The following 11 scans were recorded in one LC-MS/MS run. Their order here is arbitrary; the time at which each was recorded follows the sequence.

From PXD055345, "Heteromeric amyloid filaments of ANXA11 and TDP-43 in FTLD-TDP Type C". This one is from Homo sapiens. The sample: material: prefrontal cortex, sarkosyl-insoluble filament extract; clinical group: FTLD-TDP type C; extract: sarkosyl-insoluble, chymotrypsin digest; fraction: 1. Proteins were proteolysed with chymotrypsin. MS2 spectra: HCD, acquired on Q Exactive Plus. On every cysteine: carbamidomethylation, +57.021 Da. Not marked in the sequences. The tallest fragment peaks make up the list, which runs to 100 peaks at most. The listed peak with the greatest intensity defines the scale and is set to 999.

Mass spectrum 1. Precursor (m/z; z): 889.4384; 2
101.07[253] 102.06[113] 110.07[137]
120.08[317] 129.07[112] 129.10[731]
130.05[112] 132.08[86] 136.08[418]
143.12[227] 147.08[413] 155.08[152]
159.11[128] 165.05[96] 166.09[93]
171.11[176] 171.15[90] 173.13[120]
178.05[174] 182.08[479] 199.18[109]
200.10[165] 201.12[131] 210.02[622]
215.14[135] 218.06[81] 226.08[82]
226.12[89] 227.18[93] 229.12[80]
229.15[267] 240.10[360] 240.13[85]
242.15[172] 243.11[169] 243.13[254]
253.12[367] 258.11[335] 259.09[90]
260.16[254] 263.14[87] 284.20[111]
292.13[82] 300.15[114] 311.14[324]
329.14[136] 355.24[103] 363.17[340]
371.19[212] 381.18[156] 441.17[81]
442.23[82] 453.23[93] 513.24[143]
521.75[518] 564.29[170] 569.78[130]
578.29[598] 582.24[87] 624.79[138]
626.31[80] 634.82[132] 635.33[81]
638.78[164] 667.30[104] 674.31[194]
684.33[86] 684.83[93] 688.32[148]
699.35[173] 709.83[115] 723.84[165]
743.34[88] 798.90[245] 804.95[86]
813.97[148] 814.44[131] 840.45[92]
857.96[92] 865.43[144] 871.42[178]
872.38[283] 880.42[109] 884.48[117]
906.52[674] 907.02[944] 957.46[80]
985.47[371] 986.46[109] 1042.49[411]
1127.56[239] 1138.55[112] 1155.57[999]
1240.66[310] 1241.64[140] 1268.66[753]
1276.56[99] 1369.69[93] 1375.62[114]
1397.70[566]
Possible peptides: {"NQSQREELGLIEQAY": 0.99}
Ion assignments: b(10) = 1155.57 | b(11) = 1268.66 | b(10)^2 = 578.29 | b(12) = 1397.70 | b(9)^2 = 521.75 | y(1) = 182.08 | imm Y = 136.08 | b(9) = 1042.49 | b(8) = 985.47 | y(2) = 253.12 | y(3)-18 = 363.17 | EQA-18 internal = 311.14 | a(11) = 1240.66 | b(7) = 872.38 | imm Q = 101.07 | b(14)^2 = 798.90 | IEQ internal = 371.19 | b(12)^2 = 699.35 | b(2) = 243.11 | y(3) = 381.18 | b(9)-17^2 = 513.24 | EQA internal = 329.14 | b(10)-17^2 = 569.78 | ELG internal = 300.15 | imm E = 102.06 | b(10)-17 = 1138.55 | LGL internal = 284.20 | b(6) = 743.34 | IEQA internal = 442.23 | b(2)-17 = 226.08 | b(4)-17 = 441.17
Elution time: 81.8 minutes

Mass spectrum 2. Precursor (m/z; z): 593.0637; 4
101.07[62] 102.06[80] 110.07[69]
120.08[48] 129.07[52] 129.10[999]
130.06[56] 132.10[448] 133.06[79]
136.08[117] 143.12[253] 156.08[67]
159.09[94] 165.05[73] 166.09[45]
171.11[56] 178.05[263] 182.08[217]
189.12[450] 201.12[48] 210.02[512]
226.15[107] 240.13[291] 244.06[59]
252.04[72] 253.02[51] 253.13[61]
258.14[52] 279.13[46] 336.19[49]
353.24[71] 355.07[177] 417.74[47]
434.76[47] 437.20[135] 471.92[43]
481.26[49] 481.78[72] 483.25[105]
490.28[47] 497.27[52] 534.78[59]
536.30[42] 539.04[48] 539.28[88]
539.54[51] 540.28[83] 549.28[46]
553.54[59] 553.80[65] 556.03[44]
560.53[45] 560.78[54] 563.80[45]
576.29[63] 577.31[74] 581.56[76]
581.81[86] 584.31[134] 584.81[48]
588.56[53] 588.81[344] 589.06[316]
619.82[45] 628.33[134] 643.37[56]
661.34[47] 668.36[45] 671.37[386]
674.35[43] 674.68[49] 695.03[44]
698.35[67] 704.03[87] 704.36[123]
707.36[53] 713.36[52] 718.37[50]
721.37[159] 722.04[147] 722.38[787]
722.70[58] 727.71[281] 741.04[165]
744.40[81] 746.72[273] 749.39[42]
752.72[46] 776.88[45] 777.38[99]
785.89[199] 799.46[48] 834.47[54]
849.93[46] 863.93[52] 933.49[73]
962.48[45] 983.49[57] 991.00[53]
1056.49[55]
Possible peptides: {"KEKEKPKEEEWEKPKDAAGL": 0.99}
Ion assignments: y(2) = 189.12 | y(1) = 132.10 | y(7) = 671.37 | precursor-17^4 = 588.81 | precursor-17^4 M+1 = 589.06 | b(2)-18 = 240.13 | b(18)^3 = 727.71 | b(19)^3 = 746.72 | b(12)^2 = 785.89 | b(11)^2 = 721.37 | b(10)^2 = 628.33 | b(17)^3 M+1 = 704.36 | PKDAA internal = 483.25 | b(12)-17^2 = 777.38 | imm W = 159.09 | b(17)^3 = 704.03 | PKDAAG internal = 540.28 | imm E = 102.06 | y(15)^3 = 576.29 | y(17)-18^2 = 983.49 | y(2)-18 = 171.11 | b(5) = 643.37 | precursor-18^4 = 588.56 | b(4)-18 = 497.27 | b(2) = 258.14 | y(15)^2 = 863.93 | y(7)^2 = 336.19 | y(8) = 799.46 | b(7)^2 = 434.76 | b(8)-18^2 = 490.28 | y(10)-17^2 = 549.28 | b(13)^2 = 849.93 | b(12)-18^2 = 776.88 | b(10)-17^2 = 619.82 | b(9)^2 = 563.80
Elution time: 29.7 minutes

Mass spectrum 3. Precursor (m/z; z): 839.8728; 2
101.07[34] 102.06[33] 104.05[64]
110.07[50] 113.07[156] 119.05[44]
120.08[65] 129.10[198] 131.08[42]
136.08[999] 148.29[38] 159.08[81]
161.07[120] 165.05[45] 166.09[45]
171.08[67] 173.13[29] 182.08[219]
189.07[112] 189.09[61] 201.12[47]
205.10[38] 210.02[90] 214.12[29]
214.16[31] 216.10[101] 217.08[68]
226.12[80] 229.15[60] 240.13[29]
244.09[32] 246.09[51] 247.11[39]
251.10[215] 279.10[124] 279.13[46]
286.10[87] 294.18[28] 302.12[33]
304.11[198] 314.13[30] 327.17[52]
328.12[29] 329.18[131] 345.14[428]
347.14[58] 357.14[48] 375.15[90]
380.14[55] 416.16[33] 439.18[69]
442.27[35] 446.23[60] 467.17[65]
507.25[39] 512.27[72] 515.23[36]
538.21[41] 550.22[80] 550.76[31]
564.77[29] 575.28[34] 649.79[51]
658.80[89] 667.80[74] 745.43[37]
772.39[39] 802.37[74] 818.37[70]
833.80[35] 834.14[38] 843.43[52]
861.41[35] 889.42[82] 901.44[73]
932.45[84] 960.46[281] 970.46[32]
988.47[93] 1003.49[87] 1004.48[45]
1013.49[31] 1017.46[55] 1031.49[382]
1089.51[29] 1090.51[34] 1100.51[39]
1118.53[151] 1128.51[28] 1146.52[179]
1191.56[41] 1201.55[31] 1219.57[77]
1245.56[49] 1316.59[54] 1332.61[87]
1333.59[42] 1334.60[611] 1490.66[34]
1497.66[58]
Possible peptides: {"GMGTSVERAAASTDYY": 0.99}
Ion assignments: imm Y = 136.08 | b(14) = 1334.60 | y(2) = 345.14 | b(11) = 1031.49 | b(10) = 960.46 | y(1) = 182.08 | DY-28 internal = 251.10 | STD internal = 304.11 | y(10) = 1146.52 | b(12) = 1118.53 | DY internal = 279.10 | a(2) = 161.07 | b(2) = 189.07 | ASTD internal = 375.15 | b(14)-18^2 = 658.80 | STD-18 internal = 286.10 | a(11) = 1003.49 | y(12) = 1332.61 | a(10) = 932.45 | b(9) = 889.42 | GT internal = 159.08 | b(13) = 1219.57 | b(14)^2 = 667.80 | b(8) = 818.37 | TD internal = 217.08 | TS-18 internal = 171.08 | STDY internal = 467.17 | imm M = 104.05 | TS internal = 189.09 | b(15) = 1497.66 | b(4) = 347.14 | y(9) = 1017.46 | TDY internal = 380.14 | b(14)-18 = 1316.59 | b(3) = 246.09 | y(11) = 1245.56 | GT-28 internal = 131.08 | b(11)-18^2 = 507.25 | b(12)-18 = 1100.51 | b(6)-18 = 515.23 | y(14) = 1490.66 | b(5)-18 = 416.16 | imm E = 102.06 | b(11)-18 = 1013.49 | b(12)-18^2 = 550.76 | AAA internal = 214.12
Elution time: 62.1 minutes

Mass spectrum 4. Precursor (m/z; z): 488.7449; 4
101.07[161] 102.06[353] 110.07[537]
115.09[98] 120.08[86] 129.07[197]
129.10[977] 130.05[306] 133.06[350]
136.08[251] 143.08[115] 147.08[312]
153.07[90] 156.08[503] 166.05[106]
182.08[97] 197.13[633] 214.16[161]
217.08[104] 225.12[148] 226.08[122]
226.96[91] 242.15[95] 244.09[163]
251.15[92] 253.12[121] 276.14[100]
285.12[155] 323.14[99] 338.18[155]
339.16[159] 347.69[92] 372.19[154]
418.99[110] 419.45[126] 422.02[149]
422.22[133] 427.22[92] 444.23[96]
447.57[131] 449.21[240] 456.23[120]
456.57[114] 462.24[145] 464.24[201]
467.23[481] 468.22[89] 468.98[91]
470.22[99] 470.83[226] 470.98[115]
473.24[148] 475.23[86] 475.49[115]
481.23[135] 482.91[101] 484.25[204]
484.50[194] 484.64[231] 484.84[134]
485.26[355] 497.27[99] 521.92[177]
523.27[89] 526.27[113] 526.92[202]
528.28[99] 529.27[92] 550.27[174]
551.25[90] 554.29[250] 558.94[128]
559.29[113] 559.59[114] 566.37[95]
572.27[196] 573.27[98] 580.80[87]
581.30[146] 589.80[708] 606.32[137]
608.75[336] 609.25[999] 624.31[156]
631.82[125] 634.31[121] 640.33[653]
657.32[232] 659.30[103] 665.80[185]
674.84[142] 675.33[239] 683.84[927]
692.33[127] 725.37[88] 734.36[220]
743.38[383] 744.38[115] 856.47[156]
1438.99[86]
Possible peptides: {"QLNETSTANHIHSRKDT": 0.99}
Ion assignments: y(12)^2 = 683.84 | y(10)^2 = 589.80 | y(11)^2 = 640.33 | imm H = 110.07 | b(4)-18 = 467.23 | y(6) = 743.38 | y(1)-18 = 102.06 | y(9)^2 = 554.29 | y(12)-17^2 = 675.33 | y(13)^2 = 734.36 | a(2) = 214.16 | a(1) = 101.07 | b(3)-17 = 339.16 | y(7) = 856.47 | b(3)-18 = 338.18 | y(6)^2 = 372.19 | b(2)-17 = 225.12 | y(10)-17^2 = 581.30 | y(12)-18^2 = 674.84 | y(5) = 606.32 | y(11)-17^2 = 631.82 | y(12)^3 = 456.23 | y(2)-18 = 217.08 | y(8)^2 = 497.27 | b(2) = 242.15 | y(11)^3 = 427.22 | y(6)-18 = 725.37 | y(10)-18^2 = 580.80
Elution time: 13.9 minutes

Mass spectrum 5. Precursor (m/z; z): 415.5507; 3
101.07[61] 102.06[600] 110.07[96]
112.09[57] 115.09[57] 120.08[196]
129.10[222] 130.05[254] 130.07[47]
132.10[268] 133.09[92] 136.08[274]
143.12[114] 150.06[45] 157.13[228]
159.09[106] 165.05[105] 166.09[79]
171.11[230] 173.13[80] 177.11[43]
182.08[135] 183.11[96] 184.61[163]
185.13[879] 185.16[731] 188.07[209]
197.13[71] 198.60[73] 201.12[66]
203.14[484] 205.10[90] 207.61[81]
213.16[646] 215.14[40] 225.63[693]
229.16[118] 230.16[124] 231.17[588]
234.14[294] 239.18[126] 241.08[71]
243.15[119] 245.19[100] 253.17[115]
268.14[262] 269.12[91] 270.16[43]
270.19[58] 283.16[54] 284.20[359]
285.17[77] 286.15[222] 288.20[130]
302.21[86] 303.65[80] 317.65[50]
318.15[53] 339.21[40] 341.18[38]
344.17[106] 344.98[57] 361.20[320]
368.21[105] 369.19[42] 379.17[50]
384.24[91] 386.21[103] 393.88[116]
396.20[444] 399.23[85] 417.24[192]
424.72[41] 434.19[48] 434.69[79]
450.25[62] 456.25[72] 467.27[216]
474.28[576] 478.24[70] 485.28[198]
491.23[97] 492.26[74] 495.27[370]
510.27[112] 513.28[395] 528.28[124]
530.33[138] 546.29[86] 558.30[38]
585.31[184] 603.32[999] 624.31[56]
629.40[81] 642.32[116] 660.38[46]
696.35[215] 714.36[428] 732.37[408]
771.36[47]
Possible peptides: {"ERQVEELRW": 0.99}
Ion assignments: y(4) = 603.32 | a(1) = 102.06 | y(3) = 474.28 | b(3)-18 = 396.20 | y(5)-18 = 714.36 | y(5) = 732.37 | b(4) = 513.28 | b(4)-18 = 495.27 | y(2) = 361.20 | b(2)-18 = 268.14 | b(2) = 286.15 | a(4) = 485.28 | y(4)-18 = 585.31 | EELR internal = 528.28 | b(5) = 642.32 | imm W = 159.09 | y(2)-17 = 344.17 | a(3) = 386.21 | b(2)-17 = 269.12 | RQV internal = 384.24 | y(1) = 205.10 | ELR internal = 399.23 | b(3)^2 = 207.61 | b(3)-18^2 = 198.60 | imm Q = 101.07 | imm R-17 = 112.09 | b(5)-18 = 624.31 | b(6) = 771.36 | y(8)^2 = 558.30
Elution time: 57.1 minutes

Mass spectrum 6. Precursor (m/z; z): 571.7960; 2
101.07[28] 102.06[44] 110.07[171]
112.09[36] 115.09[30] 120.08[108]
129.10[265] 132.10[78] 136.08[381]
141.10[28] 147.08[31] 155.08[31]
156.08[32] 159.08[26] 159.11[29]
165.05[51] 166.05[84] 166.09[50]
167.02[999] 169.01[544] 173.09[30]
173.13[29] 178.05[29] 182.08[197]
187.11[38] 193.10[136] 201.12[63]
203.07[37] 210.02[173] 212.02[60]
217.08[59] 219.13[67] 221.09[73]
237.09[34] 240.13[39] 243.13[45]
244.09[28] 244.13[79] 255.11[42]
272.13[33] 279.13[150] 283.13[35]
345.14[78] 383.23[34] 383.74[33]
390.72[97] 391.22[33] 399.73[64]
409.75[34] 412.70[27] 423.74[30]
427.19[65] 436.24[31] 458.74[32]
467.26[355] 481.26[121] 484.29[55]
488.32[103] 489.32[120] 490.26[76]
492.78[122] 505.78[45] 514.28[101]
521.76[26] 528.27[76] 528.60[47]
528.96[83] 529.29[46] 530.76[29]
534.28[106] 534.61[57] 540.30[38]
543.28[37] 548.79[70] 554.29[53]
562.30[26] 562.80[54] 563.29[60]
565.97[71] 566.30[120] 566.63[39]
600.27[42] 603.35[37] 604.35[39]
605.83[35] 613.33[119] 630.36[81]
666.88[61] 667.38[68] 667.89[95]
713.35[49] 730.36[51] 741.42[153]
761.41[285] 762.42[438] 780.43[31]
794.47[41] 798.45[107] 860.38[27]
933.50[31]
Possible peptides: {"DRIVEKGYY": 0.99}
Ion assignments: imm Y = 136.08 | b(4)-17 = 467.26 | y(1) = 182.08 | b(6) = 741.42 | b(8)^2 = 481.26 | b(5) = 613.33 | b(7) = 798.45 | y(8)^2 = 514.28 | b(7)-18^2 = 390.72 | y(2) = 345.14 | b(7)^2 = 399.73 | precursor-17^2 = 563.29 | b(4) = 484.29 | precursor-18^2 = 562.80 | y(8)-17^2 = 505.78 | imm E = 102.06 | b(2)-17 = 255.11 | imm R-17 = 112.09 | b(2) = 272.13 | b(7)-17^2 = 391.22 | b(7)-18 = 780.43 | y(7)^2 = 436.24
Elution time: 31.1 minutes

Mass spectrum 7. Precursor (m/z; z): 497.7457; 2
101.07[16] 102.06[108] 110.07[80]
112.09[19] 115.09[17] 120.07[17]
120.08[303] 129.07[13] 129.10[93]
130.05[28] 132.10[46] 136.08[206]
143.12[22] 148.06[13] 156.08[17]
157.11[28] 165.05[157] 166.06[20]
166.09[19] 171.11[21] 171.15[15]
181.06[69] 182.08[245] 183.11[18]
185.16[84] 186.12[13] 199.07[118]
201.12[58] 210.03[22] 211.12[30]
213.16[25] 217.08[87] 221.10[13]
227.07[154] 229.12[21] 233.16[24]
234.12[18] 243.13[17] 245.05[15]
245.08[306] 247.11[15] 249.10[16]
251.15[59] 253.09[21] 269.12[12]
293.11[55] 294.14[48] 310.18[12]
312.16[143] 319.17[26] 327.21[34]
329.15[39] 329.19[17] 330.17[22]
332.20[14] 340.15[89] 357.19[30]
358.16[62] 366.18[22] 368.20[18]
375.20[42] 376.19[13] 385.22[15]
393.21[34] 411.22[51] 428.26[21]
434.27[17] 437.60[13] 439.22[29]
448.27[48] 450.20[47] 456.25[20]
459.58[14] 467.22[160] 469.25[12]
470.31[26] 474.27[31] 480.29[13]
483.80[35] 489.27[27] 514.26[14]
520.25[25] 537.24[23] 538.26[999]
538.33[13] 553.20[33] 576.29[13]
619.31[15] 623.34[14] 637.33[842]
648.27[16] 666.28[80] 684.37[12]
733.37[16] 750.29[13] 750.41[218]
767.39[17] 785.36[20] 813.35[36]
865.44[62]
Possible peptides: {"EDIVAREY": 0.99}
Ion assignments: y(4) = 538.26 | y(5) = 637.33 | b(2) = 245.08 | y(1) = 182.08 | y(6) = 750.41 | imm Y = 136.08 | y(3) = 467.22 | b(2)-18 = 227.07 | a(1) = 102.06 | b(3)-18 = 340.15 | a(2) = 217.08 | IV-28 internal = 185.16 | y(7) = 865.44 | b(3) = 358.16 | DI-28 internal = 201.12 | y(2)-18 = 293.11 | y(3)-17 = 450.20 | VAR internal = 327.21 | ARE internal = 357.19 | b(4)-18 = 439.22 | y(5)^2 = 319.17 | IV internal = 213.16 | y(4)-18 = 520.25 | a(3) = 330.17 | VA-28 internal = 143.12 | DI internal = 229.12 | VA internal = 171.11 | VARE internal = 456.25 | imm R-17 = 112.09 | y(5)-18 = 619.31 | b(6) = 684.37
Elution time: 38.7 minutes

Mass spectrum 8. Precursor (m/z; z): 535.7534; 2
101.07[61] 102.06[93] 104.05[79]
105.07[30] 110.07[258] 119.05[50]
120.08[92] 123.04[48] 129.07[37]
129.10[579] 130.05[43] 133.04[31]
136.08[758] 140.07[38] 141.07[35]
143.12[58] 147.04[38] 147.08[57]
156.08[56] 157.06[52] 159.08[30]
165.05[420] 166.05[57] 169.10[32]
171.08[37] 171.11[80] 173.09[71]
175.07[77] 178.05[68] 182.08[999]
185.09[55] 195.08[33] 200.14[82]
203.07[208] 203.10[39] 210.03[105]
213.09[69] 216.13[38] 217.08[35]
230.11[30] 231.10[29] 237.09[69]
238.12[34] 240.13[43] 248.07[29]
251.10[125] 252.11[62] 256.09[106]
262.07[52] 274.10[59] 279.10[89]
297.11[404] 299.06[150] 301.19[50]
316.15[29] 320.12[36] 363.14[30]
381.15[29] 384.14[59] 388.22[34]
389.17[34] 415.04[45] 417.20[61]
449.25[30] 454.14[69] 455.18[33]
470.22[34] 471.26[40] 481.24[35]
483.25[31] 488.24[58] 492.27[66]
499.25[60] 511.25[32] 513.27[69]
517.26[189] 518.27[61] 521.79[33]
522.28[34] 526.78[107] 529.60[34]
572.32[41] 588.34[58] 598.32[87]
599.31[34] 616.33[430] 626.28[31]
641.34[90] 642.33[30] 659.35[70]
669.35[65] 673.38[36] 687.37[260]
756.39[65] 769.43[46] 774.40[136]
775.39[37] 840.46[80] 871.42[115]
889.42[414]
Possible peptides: {"TTGLSGGLSDY": 0.95}
Ion assignments: y(1) = 182.08 | imm Y = 136.08 | b(10) = 889.42 | y(2) = 297.11 | b(8) = 687.37 | b(6) = 517.26 | b(9) = 774.40 | b(10)-18 = 871.42 | y(2)-18 = 279.10 | b(8)-18 = 669.35 | b(9)-18 = 756.39 | b(6)-18 = 499.25 | y(3) = 384.14 | b(2)-18 = 185.09 | b(2) = 203.10 | LSD internal = 316.15
Likely also present: KATSEVASDY/2 at m/z 535.75, with b(2) = 200.14 | b(3) = 301.19 | b(4) = 388.22 | y(4) = 455.18 | b(6) = 616.33
Elution time: 21.4 minutes

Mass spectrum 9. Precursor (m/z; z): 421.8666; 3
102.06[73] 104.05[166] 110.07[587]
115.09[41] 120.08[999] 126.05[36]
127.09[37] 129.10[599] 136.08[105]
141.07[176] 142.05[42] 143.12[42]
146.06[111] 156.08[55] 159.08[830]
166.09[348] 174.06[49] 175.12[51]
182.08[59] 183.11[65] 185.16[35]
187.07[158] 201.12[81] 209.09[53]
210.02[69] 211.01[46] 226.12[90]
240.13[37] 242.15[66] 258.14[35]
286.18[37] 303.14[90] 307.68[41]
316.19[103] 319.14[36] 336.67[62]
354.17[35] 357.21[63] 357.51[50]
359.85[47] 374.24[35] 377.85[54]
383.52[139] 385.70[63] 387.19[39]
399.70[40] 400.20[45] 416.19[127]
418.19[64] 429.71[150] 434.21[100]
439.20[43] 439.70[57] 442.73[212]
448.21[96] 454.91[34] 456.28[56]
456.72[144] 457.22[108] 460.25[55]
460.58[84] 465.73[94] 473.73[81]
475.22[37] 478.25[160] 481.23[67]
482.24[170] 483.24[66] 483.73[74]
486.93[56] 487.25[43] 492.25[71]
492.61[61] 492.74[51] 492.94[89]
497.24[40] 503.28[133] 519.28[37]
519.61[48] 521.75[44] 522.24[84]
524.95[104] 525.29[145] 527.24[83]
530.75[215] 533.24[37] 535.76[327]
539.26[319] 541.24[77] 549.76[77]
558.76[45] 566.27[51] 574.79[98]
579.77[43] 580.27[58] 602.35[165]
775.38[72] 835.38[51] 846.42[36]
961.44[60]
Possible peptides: {"DANKDRFNHF": 0.99}
Ion assignments: imm F = 120.08 | a(2) = 159.08 | imm H = 110.07 | y(1) = 166.09 | y(8)^2 = 539.26 | y(8)-17^2 = 530.75 | y(7)^2 = 482.24 | b(2) = 187.07 | y(9)^3 = 383.52 | precursor-17^3 = 416.19 | y(9)^2 = 574.79 | y(2) = 303.14 | y(7)-17^2 = 473.73 | b(9)^2 = 549.76 | b(9)-17^2 = 541.24 | b(8)^2 = 481.23 | y(6)^2 = 418.19 | b(8) = 961.44 | y(9)-17^2 = 566.27 | y(6) = 835.38 | y(8)^3 = 359.85 | DRFN internal = 533.24
Elution time: 27.5 minutes

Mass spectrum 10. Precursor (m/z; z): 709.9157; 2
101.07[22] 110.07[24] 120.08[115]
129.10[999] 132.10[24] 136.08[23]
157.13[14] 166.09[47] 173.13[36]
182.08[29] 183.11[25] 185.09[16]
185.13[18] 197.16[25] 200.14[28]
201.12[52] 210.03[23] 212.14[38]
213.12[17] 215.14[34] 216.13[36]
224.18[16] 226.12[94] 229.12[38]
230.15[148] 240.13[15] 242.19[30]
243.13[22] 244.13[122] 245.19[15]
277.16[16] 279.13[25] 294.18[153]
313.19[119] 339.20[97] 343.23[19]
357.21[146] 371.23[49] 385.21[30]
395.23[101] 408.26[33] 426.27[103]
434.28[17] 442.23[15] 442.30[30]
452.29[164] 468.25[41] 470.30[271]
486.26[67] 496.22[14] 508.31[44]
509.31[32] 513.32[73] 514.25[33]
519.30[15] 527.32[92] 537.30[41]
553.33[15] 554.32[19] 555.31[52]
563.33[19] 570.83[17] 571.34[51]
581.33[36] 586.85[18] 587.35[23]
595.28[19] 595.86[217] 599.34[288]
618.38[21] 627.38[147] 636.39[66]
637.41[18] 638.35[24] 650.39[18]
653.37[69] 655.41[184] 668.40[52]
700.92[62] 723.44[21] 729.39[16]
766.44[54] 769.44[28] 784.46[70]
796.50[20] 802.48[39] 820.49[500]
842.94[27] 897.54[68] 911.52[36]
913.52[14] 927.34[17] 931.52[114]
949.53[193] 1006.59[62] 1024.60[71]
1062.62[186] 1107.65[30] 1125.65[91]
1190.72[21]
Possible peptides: {"LDKLEPSKITKF": 0.99}
Ion assignments: y(7) = 820.49 | b(5) = 599.34 | b(4) = 470.30 | y(10)^2 = 595.86 | y(8) = 949.53 | y(9) = 1062.62 | PSKITK internal = 655.41 | b(4)-18 = 452.29 | y(2) = 294.18 | TK internal = 230.15 | b(11)^2 = 627.38 | b(3) = 357.21 | DK internal = 244.13 | PSK internal = 313.19 | imm F = 120.08 | y(8)-18 = 931.52 | PSKI internal = 426.27 | y(3) = 395.23 | b(3)-18 = 339.20 | PSKIT internal = 527.32 | b(10) = 1125.65 | b(9) = 1024.60 | y(11)^2 = 653.37 | DKLE internal = 486.26 | b(9)-18 = 1006.59 | precursor-18^2 = 700.92 | a(2) = 201.12 | a(5) = 571.34 | KLE internal = 371.23 | y(1) = 166.09 | y(4) = 508.31 | y(7)-18 = 802.48 | TK-18 internal = 212.14 | b(2) = 229.12 | b(5)-18 = 581.33 | b(8) = 911.52 | SK internal = 216.13 | IT internal = 215.14 | KL internal = 242.19 | a(4) = 442.30 | b(10)-18 = 1107.65 | y(10)-17^2 = 587.35 | LE internal = 243.13 | b(11)-18^2 = 618.38 | y(10) = 1190.72 | y(6) = 723.44 | KIT internal = 343.23 | b(10)^2 = 563.33 | b(10)-18^2 = 554.32 | y(10)-18^2 = 586.85 | PS internal = 185.09 | y(2)-17 = 277.16 | EPSK internal = 442.23
Elution time: 56.3 minutes

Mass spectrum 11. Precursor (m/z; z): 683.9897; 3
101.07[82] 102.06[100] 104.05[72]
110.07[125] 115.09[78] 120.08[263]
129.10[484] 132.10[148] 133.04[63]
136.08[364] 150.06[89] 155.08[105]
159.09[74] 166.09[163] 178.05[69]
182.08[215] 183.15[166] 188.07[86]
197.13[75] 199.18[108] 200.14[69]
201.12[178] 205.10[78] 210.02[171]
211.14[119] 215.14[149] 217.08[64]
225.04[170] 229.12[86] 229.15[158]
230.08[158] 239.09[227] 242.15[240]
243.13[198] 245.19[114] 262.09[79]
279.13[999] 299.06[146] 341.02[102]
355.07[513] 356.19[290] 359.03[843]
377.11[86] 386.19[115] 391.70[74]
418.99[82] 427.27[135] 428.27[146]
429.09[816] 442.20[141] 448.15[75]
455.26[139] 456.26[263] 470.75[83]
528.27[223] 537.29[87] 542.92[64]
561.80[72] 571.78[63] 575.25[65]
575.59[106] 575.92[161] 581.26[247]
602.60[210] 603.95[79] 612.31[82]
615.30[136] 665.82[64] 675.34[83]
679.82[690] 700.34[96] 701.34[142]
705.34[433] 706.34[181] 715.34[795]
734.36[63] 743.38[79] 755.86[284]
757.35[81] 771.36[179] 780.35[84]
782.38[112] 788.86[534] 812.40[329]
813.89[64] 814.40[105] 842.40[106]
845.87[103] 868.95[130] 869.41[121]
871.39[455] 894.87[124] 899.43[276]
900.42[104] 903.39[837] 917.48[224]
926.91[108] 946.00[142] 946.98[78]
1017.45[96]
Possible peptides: {"RILGRNDDDSSEAM(ox)NDIL": 0.99}
Ion assignments: b(16)^2 = 903.39 | b(13)^2 = 715.34 | b(12)^2 = 679.82 | b(14)^2 = 788.86 | b(9)^2 = 528.27 | b(13)-18^2 = 706.34 | y(1) = 132.10 | b(11)^2 = 615.30 | b(16)-17^2 = 894.87 | y(2) = 245.19 | b(15)^2 = 845.87 | imm E = 102.06 | M(ox)ND internal = 377.11 | b(14)-17^2 = 780.35 | b(8)^2 = 470.75 | AM(ox)ND internal = 448.15 | imm M = 104.05 | b(10)^2 = 571.78
Elution time: 58.8 minutes